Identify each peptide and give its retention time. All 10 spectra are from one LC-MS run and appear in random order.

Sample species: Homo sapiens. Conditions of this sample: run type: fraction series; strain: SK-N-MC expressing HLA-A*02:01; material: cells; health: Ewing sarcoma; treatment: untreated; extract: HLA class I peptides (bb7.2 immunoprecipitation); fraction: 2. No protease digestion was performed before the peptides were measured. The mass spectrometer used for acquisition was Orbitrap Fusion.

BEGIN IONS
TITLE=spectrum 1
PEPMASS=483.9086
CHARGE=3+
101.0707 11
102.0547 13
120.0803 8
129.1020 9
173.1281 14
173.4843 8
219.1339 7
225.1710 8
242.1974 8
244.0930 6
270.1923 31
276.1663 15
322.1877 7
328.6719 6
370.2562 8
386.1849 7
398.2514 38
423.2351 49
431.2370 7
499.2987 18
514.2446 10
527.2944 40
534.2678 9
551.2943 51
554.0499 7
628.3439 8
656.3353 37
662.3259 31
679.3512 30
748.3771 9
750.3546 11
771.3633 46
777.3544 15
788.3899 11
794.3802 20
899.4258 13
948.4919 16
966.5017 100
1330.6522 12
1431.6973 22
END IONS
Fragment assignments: 276.17 (y2 +RT); 423.24 (y3 +F); 551.29 (y4 +Q); 679.35 (y5 +Q); 794.38 (y6 +D); 270.19 (b2 +RL); 398.25 (b3 +Q); 527.29 (b4 +E); 656.34 (b5 +E); 328.67 (b5(2+)); 771.36 (b6 +D); 386.18 (b6(2+)); 899.43 (b7 +Q); 514.24 (b8(2+) +Q); 1330.65 (b10 +FR); 102.05 (y1-H2O); 534.27 (y4-NH3); 662.33 (y5-NH3); 777.35 (y6-NH3); 242.20 (a2); 370.26 (a3); 499.30 (a4); 628.34 (a5); 244.09 (internal-DQ); 101.07 (imm(Q)); 120.08 (imm(F))
Match: RLQEEDQQFRT (very strong)
Eluted at 31.1 min

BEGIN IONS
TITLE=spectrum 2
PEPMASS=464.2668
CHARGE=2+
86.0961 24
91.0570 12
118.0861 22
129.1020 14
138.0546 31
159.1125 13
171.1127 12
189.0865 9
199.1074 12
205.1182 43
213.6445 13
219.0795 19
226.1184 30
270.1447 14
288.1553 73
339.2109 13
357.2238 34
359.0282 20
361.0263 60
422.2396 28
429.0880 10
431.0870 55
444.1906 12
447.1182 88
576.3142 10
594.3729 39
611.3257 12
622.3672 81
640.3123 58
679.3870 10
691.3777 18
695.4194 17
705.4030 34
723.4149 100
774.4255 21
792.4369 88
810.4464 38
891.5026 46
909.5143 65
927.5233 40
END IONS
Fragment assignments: 118.09 (y1 +V); 205.12 (y2 +S); 357.22 (b3 +RIS); 622.37 (b6 +PPA); 723.41 (b7 +T); 810.45 (b8 +S); 288.16 (y3-H2O); 339.21 (b3-H2O); 705.40 (b7-H2O); 792.44 (b8-H2O); 594.37 (a6); 695.42 (a7); 927.52 (precursor); 189.09 (internal-TS); 270.14 (internal-PAT); 86.10 (imm(L/I))
Match: RISPPATSV (very strong)
Eluted at 37.2 min

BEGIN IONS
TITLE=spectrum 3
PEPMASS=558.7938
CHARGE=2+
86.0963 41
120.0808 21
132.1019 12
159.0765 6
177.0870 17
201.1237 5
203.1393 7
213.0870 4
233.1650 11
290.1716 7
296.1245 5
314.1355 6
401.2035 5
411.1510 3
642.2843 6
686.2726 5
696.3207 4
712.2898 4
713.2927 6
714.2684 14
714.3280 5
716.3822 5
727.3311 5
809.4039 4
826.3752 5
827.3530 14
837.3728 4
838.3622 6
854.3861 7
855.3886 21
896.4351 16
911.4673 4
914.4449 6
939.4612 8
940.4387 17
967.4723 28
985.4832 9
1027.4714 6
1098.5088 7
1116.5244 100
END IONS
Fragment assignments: 132.10 (y1 +L); 203.14 (y2 +A); 290.17 (y3 +S); 716.38 (y7); 401.20 (b4); 714.33 (b7 +PDT); 914.44 (b9 +IS); 985.48 (b10 +A); 696.32 (b7-H2O); 809.40 (b8-H2O); 896.44 (b9-H2O); 967.47 (b10-H2O); 296.12 (internal-PDT-H2O); 314.14 (internal-PDT); 86.10 (imm(L/I))
Match: ATIDPDTISAL (very strong)
Eluted at 81.5 min

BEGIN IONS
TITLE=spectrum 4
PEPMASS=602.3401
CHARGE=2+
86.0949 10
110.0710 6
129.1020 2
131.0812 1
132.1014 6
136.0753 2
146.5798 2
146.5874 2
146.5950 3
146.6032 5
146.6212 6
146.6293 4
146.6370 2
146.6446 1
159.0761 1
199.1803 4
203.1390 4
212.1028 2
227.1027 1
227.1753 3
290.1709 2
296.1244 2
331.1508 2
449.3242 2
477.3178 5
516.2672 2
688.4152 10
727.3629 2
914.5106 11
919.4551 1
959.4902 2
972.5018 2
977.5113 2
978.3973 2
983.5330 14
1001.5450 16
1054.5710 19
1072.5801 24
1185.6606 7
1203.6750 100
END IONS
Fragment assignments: 132.10 (y1 +L); 203.14 (y2 +A); 290.17 (y3 +S); 516.27 (y5 +PE); 727.36 (y7 +PN); 977.51 (y9 +IH); 227.18 (b2 +LL); 477.32 (b4 +IH); 688.42 (b6 +PN); 914.51 (b8 +PE); 1001.55 (b9 +S); 1072.58 (b10 +A); 959.49 (y9-H2O); 983.53 (b9-H2O); 1054.57 (b10-H2O); 199.18 (a2); 449.32 (a4); 1203.68 (precursor); 131.08 (internal-SA-CO); 159.08 (internal-SA); 212.10 (internal-PN); 227.10 (internal-PE); 86.09 (imm(L/I)); 110.07 (imm(H))
Match: LLIHPNPESAL (very strong)
Eluted at 65.6 min

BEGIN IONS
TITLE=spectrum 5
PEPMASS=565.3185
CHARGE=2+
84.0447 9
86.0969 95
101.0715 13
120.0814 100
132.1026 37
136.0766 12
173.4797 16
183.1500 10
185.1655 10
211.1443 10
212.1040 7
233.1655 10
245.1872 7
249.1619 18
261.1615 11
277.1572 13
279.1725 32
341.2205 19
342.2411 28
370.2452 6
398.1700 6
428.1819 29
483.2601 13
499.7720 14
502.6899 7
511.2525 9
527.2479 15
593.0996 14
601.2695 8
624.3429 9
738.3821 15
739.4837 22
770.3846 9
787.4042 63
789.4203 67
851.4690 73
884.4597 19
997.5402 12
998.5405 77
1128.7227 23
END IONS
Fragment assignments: 132.10 (y1 +L); 279.17 (y2 +F); 789.42 (y8); 341.22 (b3 +VLQ); 624.34 (b6 +PDA); 738.38 (b8 +GG); 851.47 (b9 +L); 998.54 (b10 +F); 261.16 (y2-H2O); 185.17 (a2); 398.17 (internal-PDAGG); 511.25 (internal-PDAGGL); 84.04 (imm(Q-NH3)); 86.10 (imm(L/I)); 101.07 (imm(Q)); 120.08 (imm(F))
Match: VLQPDAGGLFL (very strong)
Eluted at 99.2 min

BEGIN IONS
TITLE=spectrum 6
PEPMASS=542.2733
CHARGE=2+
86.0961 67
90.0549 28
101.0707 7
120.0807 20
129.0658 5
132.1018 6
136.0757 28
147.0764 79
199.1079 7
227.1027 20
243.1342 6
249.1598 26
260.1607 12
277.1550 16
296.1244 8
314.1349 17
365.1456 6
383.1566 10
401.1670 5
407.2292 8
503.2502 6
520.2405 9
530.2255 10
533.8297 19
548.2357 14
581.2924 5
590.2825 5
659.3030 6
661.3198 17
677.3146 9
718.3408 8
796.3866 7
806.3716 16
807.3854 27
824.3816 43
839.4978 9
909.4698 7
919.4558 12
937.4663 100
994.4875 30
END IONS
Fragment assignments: 90.05 (y1 +A); 147.08 (y2 +G); 260.16 (y3 +I); 407.23 (y4 +F); 581.29 (y6 +SS); 807.39 (y8 +PE); 277.16 (b2 +YL); 503.25 (b4 +PE); 590.28 (b5 +S); 677.31 (b6 +S); 824.38 (b7 +F); 937.47 (b8 +I); 994.49 (b9 +G); 129.07 (y2-H2O); 659.30 (b6-H2O); 806.37 (b7-H2O); 919.46 (b8-H2O); 249.16 (a2); 796.39 (a7); 909.47 (a8); 199.11 (internal-PE-CO); 227.10 (internal-PE); 296.12 (internal-PES-H2O); 314.13 (internal-PES); 401.17 (internal-PESS); 548.24 (internal-PESSF); 661.32 (internal-PESSFI); 86.10 (imm(L/I)); 120.08 (imm(F)); 136.08 (imm(Y))
Match: YLPESSFIGA (very strong)
Eluted at 80.7 min

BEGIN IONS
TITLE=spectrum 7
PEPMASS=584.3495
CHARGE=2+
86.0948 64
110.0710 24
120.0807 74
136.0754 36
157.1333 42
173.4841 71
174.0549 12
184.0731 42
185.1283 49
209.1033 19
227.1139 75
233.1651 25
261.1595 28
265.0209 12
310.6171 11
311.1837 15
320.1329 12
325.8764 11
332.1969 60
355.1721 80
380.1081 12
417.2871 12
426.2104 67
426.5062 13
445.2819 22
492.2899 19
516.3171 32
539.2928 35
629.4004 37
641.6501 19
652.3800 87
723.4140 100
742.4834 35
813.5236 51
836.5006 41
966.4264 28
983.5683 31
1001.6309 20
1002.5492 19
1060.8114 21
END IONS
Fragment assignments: 227.11 (y2 +HA); 355.17 (y4 +GA); 426.21 (y5 +A); 539.29 (y6 +L); 652.38 (y7 +L); 723.41 (y8 +A); 836.50 (y9 +L); 983.57 (y10 +F); 492.29 (y10(2+)); 185.13 (b2 +AL); 332.20 (b3 +F); 445.28 (b4 +L); 516.32 (b5 +A); 629.40 (b6 +L); 742.48 (b7 +L); 813.52 (b8 +A); 209.10 (y2-H2O); 157.13 (a2); 417.29 (a4); 233.17 (internal-LF-CO); 261.16 (internal-LF); 86.09 (imm(L/I)); 110.07 (imm(H)); 120.08 (imm(F))
Match: ALFLALLAGAHA (very strong)
Eluted at 103.3 min

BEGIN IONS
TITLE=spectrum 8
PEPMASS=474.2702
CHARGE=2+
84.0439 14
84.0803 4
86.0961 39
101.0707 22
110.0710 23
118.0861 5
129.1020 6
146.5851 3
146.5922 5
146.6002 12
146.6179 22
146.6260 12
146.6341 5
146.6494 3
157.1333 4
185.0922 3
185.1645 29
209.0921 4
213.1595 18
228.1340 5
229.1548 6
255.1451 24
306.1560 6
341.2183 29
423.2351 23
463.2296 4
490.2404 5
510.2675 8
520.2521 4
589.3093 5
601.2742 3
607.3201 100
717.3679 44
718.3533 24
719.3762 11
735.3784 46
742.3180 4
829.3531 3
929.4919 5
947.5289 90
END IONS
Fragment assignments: 118.09 (y1 +V); 255.15 (y2 +H); 423.24 (y4 +PA); 510.27 (y5 +S); 607.32 (y6 +P); 735.38 (y7 +Q); 213.16 (b2 +IV); 341.22 (b3 +Q); 589.31 (y6-H2O); 717.37 (y7-H2O); 718.35 (y7-NH3); 185.16 (a2); 947.53 (precursor); 185.09 (internal-PS); 228.13 (internal-VQ); 306.16 (internal-PAH); 490.24 (internal-PSPAH); 84.04 (imm(Q-NH3)); 86.10 (imm(L/I)); 101.07 (imm(Q)); 110.07 (imm(H))
Match: IVQPSPAHV (very strong)
Eluted at 34.4 min

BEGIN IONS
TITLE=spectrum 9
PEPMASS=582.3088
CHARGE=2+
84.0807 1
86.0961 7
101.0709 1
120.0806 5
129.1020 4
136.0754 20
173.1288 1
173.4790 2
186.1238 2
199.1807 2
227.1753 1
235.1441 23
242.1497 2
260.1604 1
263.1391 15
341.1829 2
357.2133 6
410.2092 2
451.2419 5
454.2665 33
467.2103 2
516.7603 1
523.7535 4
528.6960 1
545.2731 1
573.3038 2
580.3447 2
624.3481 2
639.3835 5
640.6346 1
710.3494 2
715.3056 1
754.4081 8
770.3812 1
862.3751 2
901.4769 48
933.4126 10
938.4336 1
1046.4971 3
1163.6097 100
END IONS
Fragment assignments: 260.16 (y2 +QL); 357.21 (y3 +P); 454.27 (y4 +P); 639.38 (y6 +GK); 754.41 (y7 +D); 901.48 (y8 +F); 451.24 (y8(2+)); 263.14 (b2 +YV); 410.21 (b3 +F); 710.35 (b6 +DGK); 516.76 (b9(2+) +PPQ); 242.15 (y2-H2O); 235.14 (a2); 573.30 (precursor-H2O(2+)); 1163.61 (precursor); 186.12 (internal-GK); 84.08 (imm(K-NH3)); 86.10 (imm(L/I)); 101.07 (imm(Q)); 120.08 (imm(F)); 136.08 (imm(Y))
Match: YVFDGKPPQL (very strong)
Eluted at 68.5 min

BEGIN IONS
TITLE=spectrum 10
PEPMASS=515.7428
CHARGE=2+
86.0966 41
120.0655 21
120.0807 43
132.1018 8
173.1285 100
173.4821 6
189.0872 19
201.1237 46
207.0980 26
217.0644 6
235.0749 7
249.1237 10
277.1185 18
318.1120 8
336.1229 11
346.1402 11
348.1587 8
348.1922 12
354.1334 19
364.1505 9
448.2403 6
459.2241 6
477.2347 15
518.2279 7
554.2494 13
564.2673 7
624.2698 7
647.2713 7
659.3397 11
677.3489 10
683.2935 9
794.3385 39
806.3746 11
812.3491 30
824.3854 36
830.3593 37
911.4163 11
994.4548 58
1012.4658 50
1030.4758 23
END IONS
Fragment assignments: 120.07 (y1 +T); 207.10 (y2 +S); 354.13 (y3 +M[Oxidation]); 554.25 (y5 +SI); 683.29 (y6 +E); 830.36 (y7 +F); 201.12 (b2 +SL); 348.19 (b3 +F); 477.23 (b4 +E); 564.27 (b5 +S); 677.35 (b6 +I); 824.39 (b7 +M[Oxidation]); 911.42 (b8 +S); 189.09 (y2-H2O); 336.12 (y3-H2O); 812.35 (y7-H2O); 459.22 (b4-H2O); 659.34 (b6-H2O); 806.37 (b7-H2O); 173.13 (a2); 1030.48 (precursor); 217.06 (internal-M[Oxidation]S-H2O); 235.07 (internal-M[Oxidation]S); 249.12 (internal-FE-CO); 277.12 (internal-FE); 346.14 (internal-FES-H2O); 348.16 (internal-SIM[Oxidation]); 364.15 (internal-FES); 86.10 (imm(L/I)); 120.08 (imm(F))
Match: SLFESIM[Oxidation]ST (very strong)
Eluted at 76.3 min